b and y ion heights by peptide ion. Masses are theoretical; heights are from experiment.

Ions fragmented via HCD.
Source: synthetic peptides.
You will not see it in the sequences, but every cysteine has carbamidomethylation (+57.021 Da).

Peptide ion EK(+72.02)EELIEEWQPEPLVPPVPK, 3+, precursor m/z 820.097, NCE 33
147.113 5 y1
244.166 20 y2
330.166 9 b2
423.776 14 y8 2+
440.287 2 y4
459.209 10 b3
537.340 100 y5
588.251 9 b4
636.408 6 y6
701.335 16 b5
749.492 2 y7
814.419 13 b6
846.545 30 y8
943.462 6 b7
1072.505 9 b8
1072.640 38 y10
1200.699 2 y11
1258.584 2 b9

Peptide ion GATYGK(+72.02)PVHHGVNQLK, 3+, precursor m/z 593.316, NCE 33
129.066 12 b2
147.113 11 y1
230.114 29 b3
260.197 10 y2
388.255 3 y3
393.177 1 b4
398.227 15 y7 2+
450.198 1 b5
466.757 24 y8 2+
502.298 8 y4
516.291 3 y9 2+
564.817 95 y10 2+
601.367 3 y5
658.388 29 y6
664.875 22 y11 2+
693.386 100 y12 2+
695.847 4 b13 2+
774.918 49 y13 2+
795.447 39 y7
816.418 2 b15 2+
825.442 11 y14 2+
932.506 25 y8
1031.574 5 y9
1128.627 60 y10
1385.765 2 y12

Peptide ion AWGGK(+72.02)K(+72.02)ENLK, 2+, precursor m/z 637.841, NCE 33
147.113 12 y1
258.124 26 b2
260.197 4 y2
315.145 2 b3
372.167 1 b4
374.240 10 y3
452.261 4 y6 2+
480.772 1 y7 2+
503.282 14 y4
509.282 1 y8 2+
572.283 1 b5
602.322 3 y9 2+
703.398 21 y5
901.441 1 b7
903.515 6 y6
960.536 17 y7
1015.484 1 b8
1017.557 100 y8

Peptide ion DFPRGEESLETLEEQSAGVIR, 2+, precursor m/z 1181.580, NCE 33
175.119 15 y1
288.203 2 y2
516.257 2 b4
602.362 2 y6
730.421 7 y7
831.363 3 b7
859.463 6 y8
988.506 3 y9
1031.479 2 b9
1050.532 9 y19 2+
1101.590 3 y10
1124.066 100 y20 2+
1160.522 4 b10
1202.638 7 y11
1331.680 5 y12
1444.764 3 y13
1503.696 4 b13
1531.796 7 y14
1632.739 2 b14
1846.903 6 y17

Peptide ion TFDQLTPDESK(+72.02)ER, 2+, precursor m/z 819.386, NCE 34
175.119 93 y1
249.123 57 b2
364.150 91 b3
504.278 11 y3
591.310 19 y4
706.341 9 b6
720.352 30 y5
803.393 26 b7
932.432 100 y7
1033.480 36 y8
1146.564 13 y9

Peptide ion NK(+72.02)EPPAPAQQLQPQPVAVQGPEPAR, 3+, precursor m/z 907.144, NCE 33
175.119 7 y1
315.166 42 b2
343.209 11 y3
355.179 1 b6 2+
403.706 3 b7 2+
439.224 3 b8 2+
444.209 45 b3
503.254 1 b9 2+
541.262 2 b4
560.809 10 y11 2+
567.283 3 b10 2+
569.304 6 y5
623.825 1 b11 2+
626.326 18 y6
638.314 1 b5
673.365 4 y13 2+
709.352 28 b6
736.381 1 b13 2+
754.384 15 y7
806.404 1 b7
853.453 11 y8
877.441 6 b8
898.471 1 b16 2+
924.490 21 y9
1005.500 7 b9
1006.040 1 y19 2+
1023.558 5 y10
1120.611 86 y11
1133.559 7 b10
1138.611 15 y22 2+
1246.643 5 b11
1248.670 6 y12
1345.722 100 y13
1374.701 10 b12
1473.781 9 y14
1586.865 3 y15
1599.812 1 b14
1714.923 1 y16

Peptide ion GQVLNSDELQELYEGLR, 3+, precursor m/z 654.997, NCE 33
175.119 72 y1
186.087 60 b2
285.156 56 b3
345.224 28 y3
474.267 52 y4
637.330 100 y5
750.414 47 y6
879.457 72 y7
1007.516 37 y8

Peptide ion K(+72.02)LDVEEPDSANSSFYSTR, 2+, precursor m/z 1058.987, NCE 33
175.119 55 y1
314.207 60 b2
429.234 77 b3
673.330 24 y5
760.362 14 y6
1119.506 49 y10
1331.586 100 y12
1589.671 26 y14

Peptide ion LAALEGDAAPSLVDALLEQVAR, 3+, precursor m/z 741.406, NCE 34
175.119 37 y1
185.128 36 b2
246.156 24 y2
256.166 36 b3
345.224 17 y3
369.250 9 b4
473.283 38 y4
498.292 6 b5
602.326 77 y5
670.341 9 b7
715.410 100 y6
741.378 48 b8
812.415 50 b9
828.494 42 y7
899.531 38 y8
996.500 13 b11
1014.558 79 y9
1109.584 7 b12
1113.626 28 y10
1226.710 7 y11
1313.742 7 y12
1410.795 14 y13